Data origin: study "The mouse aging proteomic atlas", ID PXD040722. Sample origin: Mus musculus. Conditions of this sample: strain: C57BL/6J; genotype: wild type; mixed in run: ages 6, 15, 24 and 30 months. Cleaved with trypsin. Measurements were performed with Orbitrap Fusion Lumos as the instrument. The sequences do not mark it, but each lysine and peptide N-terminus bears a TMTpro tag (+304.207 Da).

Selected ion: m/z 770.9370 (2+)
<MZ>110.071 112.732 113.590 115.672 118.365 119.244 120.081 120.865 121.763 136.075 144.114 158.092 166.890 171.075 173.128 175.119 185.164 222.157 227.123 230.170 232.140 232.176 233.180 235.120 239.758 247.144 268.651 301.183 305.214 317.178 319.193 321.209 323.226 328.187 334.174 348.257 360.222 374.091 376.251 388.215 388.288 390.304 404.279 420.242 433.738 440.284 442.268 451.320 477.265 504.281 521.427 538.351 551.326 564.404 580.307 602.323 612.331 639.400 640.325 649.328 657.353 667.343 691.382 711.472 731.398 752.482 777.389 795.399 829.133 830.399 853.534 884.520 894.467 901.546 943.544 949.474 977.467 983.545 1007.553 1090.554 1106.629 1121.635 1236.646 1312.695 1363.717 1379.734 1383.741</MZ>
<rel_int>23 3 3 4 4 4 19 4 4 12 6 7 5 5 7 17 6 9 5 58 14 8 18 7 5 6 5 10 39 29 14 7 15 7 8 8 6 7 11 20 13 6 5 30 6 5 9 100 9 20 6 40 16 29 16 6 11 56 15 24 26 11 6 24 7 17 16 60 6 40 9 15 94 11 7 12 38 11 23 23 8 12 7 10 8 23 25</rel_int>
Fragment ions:
  120.081 imm(F)
  136.075 imm(Y)
  305.214 tag ion
  420.242 b(1)
  451.320 y(1)
  477.265 b(2)
  564.404 y(2)
  612.331 a(3)
  640.325 b(3)
  711.472 y(3)
  830.399 b(4)
  884.520 y(4)-NH3
  901.546 y(4)
  949.474 a(5)
  977.467 b(5)
  1090.554 b(6)
  1121.635 y(6)
Top candidate: DGYW(kyn)FLK
ID confidence: 0.90
Precursor mass error: +0.8 ppm
Intensity explained: 31%
Cleavages seen: 6 of 6
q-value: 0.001
Source protein: Disks large-associated protein 4 (Dlgap4, B1AZP2)
Position in protein: 803-809
Taxon: Mus musculus
Observed mass: 1539.859 Da